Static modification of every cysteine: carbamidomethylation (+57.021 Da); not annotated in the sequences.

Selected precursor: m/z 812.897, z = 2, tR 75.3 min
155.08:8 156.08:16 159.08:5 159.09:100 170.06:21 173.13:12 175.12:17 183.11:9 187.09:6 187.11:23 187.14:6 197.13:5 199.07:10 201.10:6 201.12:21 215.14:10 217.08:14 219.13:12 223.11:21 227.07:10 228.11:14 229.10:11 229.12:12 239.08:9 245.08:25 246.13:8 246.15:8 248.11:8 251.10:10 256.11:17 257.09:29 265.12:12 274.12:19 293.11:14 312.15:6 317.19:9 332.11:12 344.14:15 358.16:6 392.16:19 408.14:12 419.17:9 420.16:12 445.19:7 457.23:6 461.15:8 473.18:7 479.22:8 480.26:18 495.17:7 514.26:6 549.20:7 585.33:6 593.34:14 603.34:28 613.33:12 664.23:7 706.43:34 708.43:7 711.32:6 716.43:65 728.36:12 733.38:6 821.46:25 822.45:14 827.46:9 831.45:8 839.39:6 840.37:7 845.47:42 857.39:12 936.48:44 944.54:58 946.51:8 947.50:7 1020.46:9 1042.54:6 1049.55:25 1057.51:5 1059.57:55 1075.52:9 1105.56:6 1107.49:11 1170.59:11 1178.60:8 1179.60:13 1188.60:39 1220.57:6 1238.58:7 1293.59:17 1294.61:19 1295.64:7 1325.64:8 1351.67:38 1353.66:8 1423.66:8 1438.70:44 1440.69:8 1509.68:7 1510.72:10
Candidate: WSYEDVEIRDISL
Probability correct: 99%
Close rivals: none close
PTMs: none
Chemical formula: C73H109N17O25
Theoretical neutral mass: 1623.7781 Da
Explained intensity: 42%
Cleavages seen: 9 of 12
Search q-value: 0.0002
Source protein: Small ribosomal subunit protein uS7 domain-containing protein (MMYC01_202286, A0A175W8X0)
Observed mass: 1623.779 Da
Specificity: one end was not made by the enzyme
Residues whose order the peaks leave open: R9-I11, S12-L13
Assignments:
219.13  y2
603.34  y5
716.43  y6
845.47  y7
944.54  y8
1059.57  y9
1188.60  y10
1351.67  y11
1438.70  y12
274.12  b2
201.12  y2-H2O
585.33  y5-H2O
827.46  y7-H2O
1042.54  y9-NH3
1170.59  y10-H2O
256.11  b2-H2O
419.17  b3-H2O
246.13  a2
344.14  int(EDV)
408.14  int(YED)
457.23  int(DVEI)
495.17  int(SYED)
514.26  int(EIRD)
159.09  imm. W

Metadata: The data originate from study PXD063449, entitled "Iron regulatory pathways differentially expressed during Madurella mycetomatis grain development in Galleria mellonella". In terms of species, the sample is from Madurella mycetomatis. Madurella mycetomatis grain formation was studied in a Galleria mellonella larval infection model by transcriptomics. Sample details: strain: MM55; material: mycelia; treatment: iron limitation; time: 7 days; medium: iron-deplete yeast nitrogen base with glucose and glutamine, pH 6.5; extract: SDS lysate, FASP tryptic digest. Proteolysis was carried out with trypsin. The measurements used Q Exactive as the mass spectrometer and HCD for fragmentation.